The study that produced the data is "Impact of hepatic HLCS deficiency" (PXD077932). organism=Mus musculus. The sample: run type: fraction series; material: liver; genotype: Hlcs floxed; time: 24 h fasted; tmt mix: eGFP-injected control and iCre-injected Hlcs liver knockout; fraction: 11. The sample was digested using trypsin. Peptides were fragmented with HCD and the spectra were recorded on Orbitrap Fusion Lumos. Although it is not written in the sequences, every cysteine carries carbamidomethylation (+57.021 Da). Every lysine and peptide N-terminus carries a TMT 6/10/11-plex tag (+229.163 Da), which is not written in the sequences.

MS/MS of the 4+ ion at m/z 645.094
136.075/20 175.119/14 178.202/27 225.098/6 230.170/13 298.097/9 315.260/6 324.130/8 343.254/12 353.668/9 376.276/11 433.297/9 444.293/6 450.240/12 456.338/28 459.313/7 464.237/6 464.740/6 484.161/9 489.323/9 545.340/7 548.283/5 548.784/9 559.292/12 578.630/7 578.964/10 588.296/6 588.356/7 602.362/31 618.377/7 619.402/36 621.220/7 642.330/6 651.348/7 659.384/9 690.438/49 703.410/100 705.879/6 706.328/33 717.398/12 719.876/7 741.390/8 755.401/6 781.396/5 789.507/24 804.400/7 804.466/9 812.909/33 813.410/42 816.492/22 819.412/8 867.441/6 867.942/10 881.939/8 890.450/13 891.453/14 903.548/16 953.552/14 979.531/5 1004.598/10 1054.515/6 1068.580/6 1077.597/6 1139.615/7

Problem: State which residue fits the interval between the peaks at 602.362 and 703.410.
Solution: A difference of 101.048 is observed; it matches threonine (T), residue mass 101.048.

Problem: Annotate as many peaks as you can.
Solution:
y1 +R 175.12
y4 +GVL 444.29
y5 +T 545.34
y6 +G 602.36
y7 +T 703.41
y8 +I 816.49
y9 +H 953.55
y10 +D 1068.58
y11 +A 1139.62
b1 +L 343.25
b2 +L 456.34
b3 +Y 619.40
b4 +A 690.44
b5 +V 789.51
b6 +N 903.55
b7 +T 1004.60
b9²⁺ +HC 651.35
b10²⁺ +H 719.88
b11²⁺ +A 755.40
b12²⁺ +D 812.91
b12-NH3²⁺ 804.40
a1 315.26
HC internal 298.10
HAD internal 324.13
CHAD internal 484.16
immonium Y 136.08
intact tag 230.17
b12²⁺ M+1 813.41

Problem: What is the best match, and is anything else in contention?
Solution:
- LLYAVNTHCHADHITGTGVLR (99%)
Probable second peptide in the scan: EEAM(+15.99)IAYVEEM(+15.99)K/3 at m/z 645.00, with y1 376.28, b3 559.29, b4 706.33, y4 781.40, b5 819.41, b6 890.45